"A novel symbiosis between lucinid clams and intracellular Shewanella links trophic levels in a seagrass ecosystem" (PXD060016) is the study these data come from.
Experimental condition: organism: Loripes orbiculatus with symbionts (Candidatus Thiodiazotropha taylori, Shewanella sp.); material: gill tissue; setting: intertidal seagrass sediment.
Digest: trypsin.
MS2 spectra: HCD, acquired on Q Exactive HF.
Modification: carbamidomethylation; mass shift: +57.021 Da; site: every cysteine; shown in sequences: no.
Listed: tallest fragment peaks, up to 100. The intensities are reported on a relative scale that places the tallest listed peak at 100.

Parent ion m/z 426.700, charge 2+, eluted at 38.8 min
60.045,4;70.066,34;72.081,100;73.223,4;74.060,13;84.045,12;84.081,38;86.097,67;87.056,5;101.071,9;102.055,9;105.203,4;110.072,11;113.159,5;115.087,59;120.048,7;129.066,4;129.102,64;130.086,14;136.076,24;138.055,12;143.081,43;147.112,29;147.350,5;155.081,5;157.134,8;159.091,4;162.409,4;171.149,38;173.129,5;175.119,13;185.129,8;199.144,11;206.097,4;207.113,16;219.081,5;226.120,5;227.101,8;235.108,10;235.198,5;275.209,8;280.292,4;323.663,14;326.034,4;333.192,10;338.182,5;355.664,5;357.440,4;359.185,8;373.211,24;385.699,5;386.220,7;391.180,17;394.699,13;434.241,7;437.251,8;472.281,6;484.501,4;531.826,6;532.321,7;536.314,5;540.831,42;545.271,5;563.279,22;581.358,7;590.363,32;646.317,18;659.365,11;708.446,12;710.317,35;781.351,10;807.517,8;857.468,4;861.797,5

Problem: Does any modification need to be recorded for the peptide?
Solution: Reportable modification: yes; oxidation on M3.

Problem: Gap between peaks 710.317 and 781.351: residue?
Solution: Between the peaks lies a gap of 71.034, matching alanine (A), for which the residue mass is 71.037.

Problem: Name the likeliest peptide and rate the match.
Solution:
* AAM[+15.9949]ETWK - 99%

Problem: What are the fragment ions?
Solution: y1-18 at 129.10 | a2 at 115.09 | b2 at 143.08 | immonium K-17 at 84.08 | y5 at 710.32 | y1 at 147.11 | y4 at 563.28 | y5-64 at 646.32 | y6^2 at 391.18 | y1-17 at 130.09 | y5-64^2 at 323.66 | immonium T at 74.06 | precursor-64^2 at 394.70 | immonium E-18 at 84.05 | y6 at 781.35 | y2 at 333.19 | immonium E at 102.06 | y3 at 434.24 | y4-18 at 545.27 | b3-64 at 226.12 | y5^2 at 355.66 | immonium W at 159.09

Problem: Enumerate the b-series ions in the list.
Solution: b2.

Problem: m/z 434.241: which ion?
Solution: The annotation at m/z 434.241 is y3, which stands for the last 3 residues (TWK), charge 1+.

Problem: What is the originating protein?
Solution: Ribulose bisphosphate carboxylase large chain (cbbL, A0A944M9Q7, Candidatus Thiodiazotropha), residues 449 to 455; the same sequence is also encoded elsewhere (other genes: 1).

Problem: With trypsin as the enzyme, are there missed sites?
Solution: None.